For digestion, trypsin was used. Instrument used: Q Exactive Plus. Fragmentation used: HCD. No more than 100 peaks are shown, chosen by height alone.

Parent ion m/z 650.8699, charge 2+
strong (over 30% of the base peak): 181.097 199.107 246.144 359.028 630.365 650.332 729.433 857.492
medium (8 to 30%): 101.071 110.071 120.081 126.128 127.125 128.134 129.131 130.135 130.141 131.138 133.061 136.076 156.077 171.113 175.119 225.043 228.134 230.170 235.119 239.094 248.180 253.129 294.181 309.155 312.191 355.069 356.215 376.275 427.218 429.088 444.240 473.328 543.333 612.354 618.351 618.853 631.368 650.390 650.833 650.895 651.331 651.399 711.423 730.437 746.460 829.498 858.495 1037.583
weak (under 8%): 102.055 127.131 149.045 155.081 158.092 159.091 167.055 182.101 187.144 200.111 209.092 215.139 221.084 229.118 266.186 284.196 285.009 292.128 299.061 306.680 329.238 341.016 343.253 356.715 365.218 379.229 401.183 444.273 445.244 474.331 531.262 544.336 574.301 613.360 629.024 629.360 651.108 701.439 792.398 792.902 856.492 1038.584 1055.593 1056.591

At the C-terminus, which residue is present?
N, that is, asparagine.

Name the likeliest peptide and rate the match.
(tmt)-VDVSVQPTIN, 99%

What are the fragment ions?
imm Q at 101.071, reporter ion at 126.128, reporter ion at 127.125, reporter ion at 127.131, reporter ion at 128.134, reporter ion at 129.131, reporter ion at 130.135, reporter ion at 130.141, reporter ion at 131.138, y1 at 133.061, y2-H2O at 228.134, y2-NH3 at 229.118, whole tag at 230.170, y2 at 246.144, int PTI-H2O at 294.181, int PTI at 312.191, b1 at 329.238, y4-NH3 at 427.218, y4 at 444.240, y4 13C at 445.244, b3 at 543.333, b3 13C at 544.336, b4-H2O at 612.354, b4-H2O 13C at 613.360, b4 at 630.365, b4 13C at 631.368, a5 at 701.439, b5-H2O at 711.423, b5 at 729.433, b5 13C at 730.437, a6 at 829.498, b6 at 857.492, b6 13C at 858.495, b8-H2O at 1037.583, b8-H2O 13C at 1038.584, b8 at 1055.593, b8 13C at 1056.591

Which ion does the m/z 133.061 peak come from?
You are looking at y1 at m/z 133.061, which corresponds to the last residue (N), charge 1+.

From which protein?
Hydrogenase (DQK91_21735, A0A6P1ZDL0), residues 83 to 92 (shared; other genes: 1).

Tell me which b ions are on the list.
b1, b3, b4, b5, b6 and b8.

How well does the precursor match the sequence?
Computed m/z 650.8691, giving +1.2 ppm error.